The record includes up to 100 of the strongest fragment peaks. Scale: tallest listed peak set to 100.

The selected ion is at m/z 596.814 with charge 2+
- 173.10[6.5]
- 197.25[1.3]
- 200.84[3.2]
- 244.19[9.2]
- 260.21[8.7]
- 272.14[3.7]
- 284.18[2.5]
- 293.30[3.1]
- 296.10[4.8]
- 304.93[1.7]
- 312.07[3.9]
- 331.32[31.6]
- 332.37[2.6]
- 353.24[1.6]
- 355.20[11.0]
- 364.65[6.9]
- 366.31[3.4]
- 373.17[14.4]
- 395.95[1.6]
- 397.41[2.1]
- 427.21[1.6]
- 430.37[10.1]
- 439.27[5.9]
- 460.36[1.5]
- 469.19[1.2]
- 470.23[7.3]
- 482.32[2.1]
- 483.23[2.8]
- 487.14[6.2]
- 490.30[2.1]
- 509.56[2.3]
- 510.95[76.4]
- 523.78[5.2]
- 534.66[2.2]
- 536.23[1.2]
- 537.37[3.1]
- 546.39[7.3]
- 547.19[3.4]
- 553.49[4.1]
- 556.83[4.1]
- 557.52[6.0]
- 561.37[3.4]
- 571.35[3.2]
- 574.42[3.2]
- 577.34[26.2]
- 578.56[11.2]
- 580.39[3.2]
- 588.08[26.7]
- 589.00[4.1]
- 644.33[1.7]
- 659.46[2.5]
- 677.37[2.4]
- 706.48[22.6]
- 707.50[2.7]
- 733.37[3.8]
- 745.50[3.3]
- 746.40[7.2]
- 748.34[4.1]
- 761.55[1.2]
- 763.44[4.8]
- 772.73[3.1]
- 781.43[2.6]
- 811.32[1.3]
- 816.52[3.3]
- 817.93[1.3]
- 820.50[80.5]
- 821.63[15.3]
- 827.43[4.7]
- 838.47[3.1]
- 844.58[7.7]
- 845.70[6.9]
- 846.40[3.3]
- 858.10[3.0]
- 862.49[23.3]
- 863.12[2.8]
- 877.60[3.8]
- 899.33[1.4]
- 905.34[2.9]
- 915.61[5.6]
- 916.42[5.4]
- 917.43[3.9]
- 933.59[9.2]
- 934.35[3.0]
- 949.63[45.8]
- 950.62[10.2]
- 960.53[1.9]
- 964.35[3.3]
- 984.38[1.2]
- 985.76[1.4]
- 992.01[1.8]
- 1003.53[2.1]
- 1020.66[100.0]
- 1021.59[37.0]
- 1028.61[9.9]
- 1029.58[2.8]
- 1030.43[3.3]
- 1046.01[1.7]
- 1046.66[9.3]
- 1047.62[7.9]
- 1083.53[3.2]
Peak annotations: none made
Likeliest peptide: unassigned
Observed mass: 1191.613 Da

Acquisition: The digesting enzyme was trypsin. MS2 spectra: CID, acquired on LTQ Orbitrap Elite. Expect fragment mass errors of up to 0.5 m/z.